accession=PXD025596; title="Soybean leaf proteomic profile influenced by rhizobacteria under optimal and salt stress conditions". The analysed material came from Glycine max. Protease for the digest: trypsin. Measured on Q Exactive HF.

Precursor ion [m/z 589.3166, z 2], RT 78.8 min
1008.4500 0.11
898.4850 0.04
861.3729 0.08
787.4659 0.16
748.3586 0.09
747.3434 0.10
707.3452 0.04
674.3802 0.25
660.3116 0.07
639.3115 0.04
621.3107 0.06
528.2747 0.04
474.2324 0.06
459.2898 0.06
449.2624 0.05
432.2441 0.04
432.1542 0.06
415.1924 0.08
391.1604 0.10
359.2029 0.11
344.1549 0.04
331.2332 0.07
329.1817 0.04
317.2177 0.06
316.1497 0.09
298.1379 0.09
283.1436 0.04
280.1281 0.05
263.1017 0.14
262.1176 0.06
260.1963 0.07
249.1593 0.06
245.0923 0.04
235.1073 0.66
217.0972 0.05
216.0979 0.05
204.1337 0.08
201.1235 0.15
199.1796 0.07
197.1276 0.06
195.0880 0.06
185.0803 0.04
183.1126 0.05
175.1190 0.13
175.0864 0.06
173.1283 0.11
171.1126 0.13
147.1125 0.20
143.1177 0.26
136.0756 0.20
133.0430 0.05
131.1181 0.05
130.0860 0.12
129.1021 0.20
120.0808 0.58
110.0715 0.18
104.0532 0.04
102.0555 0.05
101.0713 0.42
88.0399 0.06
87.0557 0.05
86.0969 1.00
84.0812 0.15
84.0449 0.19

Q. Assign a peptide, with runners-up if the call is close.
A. DFQISQQALK
Reliability: secure, 99%
Next best: nothing close

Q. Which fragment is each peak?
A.
84.0449	imm. Q-NH3
84.0812	imm. K-NH3
86.0969	imm. L/I
88.0399	a1
101.0713	imm. Q
120.0808	imm. F
129.1021	y1-H2O
130.0860	y1-NH3
147.1125	y1
173.1283	IS-CO internal
183.1126	IS-H2O internal
201.1235	IS internal
216.0979	SQ internal
235.1073	a2
245.0923	b2-H2O
260.1963	y2
263.1017	b2
329.1817	y6-NH3++
331.2332	y3
344.1549	SQQ internal
391.1604	b3
415.1924	SQQA internal
449.2624	y8-H2O++
459.2898	y4
674.3802	y6
787.4659	y7
Probable co-eluting peptide: AVFNSWDSPR [z=2] - b2 171.1126, y1 175.1190, y3 359.2029, y4 474.2324, y5 660.3116, y6 747.3434, y8 1008.4500